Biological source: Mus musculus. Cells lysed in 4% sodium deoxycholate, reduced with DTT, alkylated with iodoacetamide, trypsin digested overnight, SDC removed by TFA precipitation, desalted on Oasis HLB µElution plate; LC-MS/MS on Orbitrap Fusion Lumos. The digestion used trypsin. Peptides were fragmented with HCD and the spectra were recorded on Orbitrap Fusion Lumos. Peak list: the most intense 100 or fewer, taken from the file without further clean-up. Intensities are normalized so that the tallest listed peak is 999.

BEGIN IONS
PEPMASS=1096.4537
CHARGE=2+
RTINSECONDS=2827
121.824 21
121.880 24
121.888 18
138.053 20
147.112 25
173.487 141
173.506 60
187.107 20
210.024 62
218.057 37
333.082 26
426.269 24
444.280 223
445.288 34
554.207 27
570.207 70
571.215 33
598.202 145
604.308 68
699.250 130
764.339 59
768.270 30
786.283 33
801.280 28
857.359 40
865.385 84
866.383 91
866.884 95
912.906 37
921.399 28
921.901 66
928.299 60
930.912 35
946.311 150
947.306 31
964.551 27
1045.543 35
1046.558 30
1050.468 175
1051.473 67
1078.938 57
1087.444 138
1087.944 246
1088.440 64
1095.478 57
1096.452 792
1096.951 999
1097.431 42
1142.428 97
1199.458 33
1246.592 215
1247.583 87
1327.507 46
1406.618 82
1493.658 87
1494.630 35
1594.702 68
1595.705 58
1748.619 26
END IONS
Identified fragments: 147.11 y1 | 444.28 y4 | 604.31 y5 | 764.34 y6 | 865.39 y7 | 1050.47 y9 | 1246.59 y11 | 1406.62 y12 | 1493.66 y13 | 1594.70 y14 | 866.38 y15(2+) | 218.06 b2 | 333.08 b3 | 598.20 b5 | 699.25 b6 | 786.28 b7 | 946.31 b8 | 1142.43 b10 | 1199.46 b11 | 1327.51 b12 | 1748.62 b15 | 426.27 y4-H2O | 921.40 y16-H2O(2+) | 921.90 y16-NH3(2+) | 768.27 b7-H2O | 928.30 b8-H2O | 570.21 a5 | 1087.44 parent-H2O(2+) | 1087.94 parent-NH3(2+) | 1096.45 parent(2+) | 445.29 y4 isotope | 571.22 a5 isotope | 866.88 y15(2+) isotope | 1051.47 y9 isotope | 1088.44 parent-NH3(2+) isotope | 1096.95 parent(2+) isotope | 1595.71 y14 isotope
Proposed peptide: GC[Carbamidomethyl]DQHTSC[Carbamidomethyl]PVGQTC[Carbamidomethyl]C[Carbamidomethyl]PSLK
Est. probability: 99%
Modifications: carbamidomethylation on C2, carbamidomethylation on C8, carbamidomethylation on C14 and carbamidomethylation on C15
Molecular formula: C85H138N28O32S4
Calculated monoisotopic mass: 2190.8915 Da
Intensity explained: 83%
Bond coverage: 14 of 18
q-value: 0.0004
Protein match: Progranulin (Grn, P28798)
Protein's organism: Mus musculus
Observed mass: 2190.893 Da
Termini: one end was not made by the enzyme
Stretches of unproven order: G1-C2, P9-V10, P16-L18